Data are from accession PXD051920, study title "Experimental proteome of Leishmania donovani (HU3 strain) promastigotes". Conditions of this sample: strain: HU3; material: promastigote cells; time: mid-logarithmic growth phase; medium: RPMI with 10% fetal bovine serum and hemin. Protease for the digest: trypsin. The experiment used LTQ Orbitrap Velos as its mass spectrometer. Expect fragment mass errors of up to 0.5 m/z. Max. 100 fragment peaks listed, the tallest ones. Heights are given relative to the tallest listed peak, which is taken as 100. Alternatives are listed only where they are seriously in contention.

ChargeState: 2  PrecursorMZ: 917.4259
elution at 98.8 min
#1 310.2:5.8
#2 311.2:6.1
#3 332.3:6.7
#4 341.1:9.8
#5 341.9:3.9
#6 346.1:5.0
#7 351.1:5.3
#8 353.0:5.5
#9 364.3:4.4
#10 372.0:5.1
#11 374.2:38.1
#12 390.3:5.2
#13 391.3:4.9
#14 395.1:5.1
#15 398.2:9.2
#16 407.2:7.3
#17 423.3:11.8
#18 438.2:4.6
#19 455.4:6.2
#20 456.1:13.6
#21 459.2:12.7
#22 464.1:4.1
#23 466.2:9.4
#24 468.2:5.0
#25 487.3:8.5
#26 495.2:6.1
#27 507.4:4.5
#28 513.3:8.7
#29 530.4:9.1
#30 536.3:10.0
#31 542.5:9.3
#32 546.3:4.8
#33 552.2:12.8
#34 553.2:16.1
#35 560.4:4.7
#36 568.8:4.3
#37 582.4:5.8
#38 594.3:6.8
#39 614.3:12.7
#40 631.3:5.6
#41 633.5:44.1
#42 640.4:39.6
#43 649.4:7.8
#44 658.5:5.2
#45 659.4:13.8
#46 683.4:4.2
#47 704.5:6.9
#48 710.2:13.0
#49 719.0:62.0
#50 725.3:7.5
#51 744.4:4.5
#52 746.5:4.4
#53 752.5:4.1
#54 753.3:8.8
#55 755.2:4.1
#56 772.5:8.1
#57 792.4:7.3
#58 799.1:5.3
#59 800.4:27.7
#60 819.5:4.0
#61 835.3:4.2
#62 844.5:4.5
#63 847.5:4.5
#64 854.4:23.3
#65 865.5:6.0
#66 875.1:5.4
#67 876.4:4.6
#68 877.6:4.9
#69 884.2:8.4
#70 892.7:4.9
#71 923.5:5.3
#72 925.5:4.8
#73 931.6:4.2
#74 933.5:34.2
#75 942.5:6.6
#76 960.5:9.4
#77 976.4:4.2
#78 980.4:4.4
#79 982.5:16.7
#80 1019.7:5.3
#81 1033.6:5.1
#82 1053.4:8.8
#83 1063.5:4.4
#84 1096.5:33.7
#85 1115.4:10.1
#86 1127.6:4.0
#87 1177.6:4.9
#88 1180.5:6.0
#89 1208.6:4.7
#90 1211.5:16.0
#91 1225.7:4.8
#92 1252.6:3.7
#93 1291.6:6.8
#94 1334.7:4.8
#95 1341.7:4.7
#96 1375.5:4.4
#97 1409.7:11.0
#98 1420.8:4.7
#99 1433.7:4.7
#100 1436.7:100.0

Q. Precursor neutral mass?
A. That works out to 1832.837 Da: (m/z − 1.00728) × 2.

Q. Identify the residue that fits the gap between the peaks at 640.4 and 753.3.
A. The spacing comes out at 112.9. That corresponds to leucine or isoleucine (L/I), residue mass 113.1.

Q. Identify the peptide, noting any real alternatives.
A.
* YAYPGADNGATLSNEYK (very strong)

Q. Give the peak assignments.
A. y2 (310.2) | b3 (398.2) | b4 (495.2) | y4-NH3 (536.3) | b5 (552.2) | y4 (553.2) | y5 (640.4) | a7 (710.2) | y14 2+ (719.0) | y6 (753.3) | y15 2+ (800.4) | b8-NH3 (835.3) | y7 (854.4) | y8 (925.5) | b10 (980.4) | y9 (982.5) | a11 (1053.4) | b11-H2O (1063.5) | y10 (1096.5) | b12-NH3 (1177.6) | y11 (1211.5) | y14 (1436.7)